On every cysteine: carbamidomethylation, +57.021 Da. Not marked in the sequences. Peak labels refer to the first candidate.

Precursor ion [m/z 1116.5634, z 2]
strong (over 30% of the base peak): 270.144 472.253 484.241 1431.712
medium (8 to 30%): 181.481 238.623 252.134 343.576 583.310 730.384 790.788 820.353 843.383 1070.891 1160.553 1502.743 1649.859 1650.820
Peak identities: y4 at 472.253 | y13 at 1431.712 | y14 +A at 1502.743 | b2 +(ac)-IN at 270.144 | b4 +VD at 484.241 | b5 +V at 583.310 | b6 +F at 730.384 | b2-H2O at 252.134
Rank 1: (ac)-INVDVFAPGEEIYATVPNNK - 40%
Observed mass: 2231.112 Da

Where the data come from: organism=Flavobacterium johnsoniae. Sample details: strain: CJ1827 (streptomycin-resistant derivative of ATCC 17061); material: cell lysate; medium: Casitone Yeast Extract (CYE); extract: anti-GFP co-immunoprecipitation after DSSO cross-linking. Proteins were proteolysed with trypsin. Instrument for these spectra: Q Exactive Plus. Charge deconvolution was applied to those fragments whose charge was readable.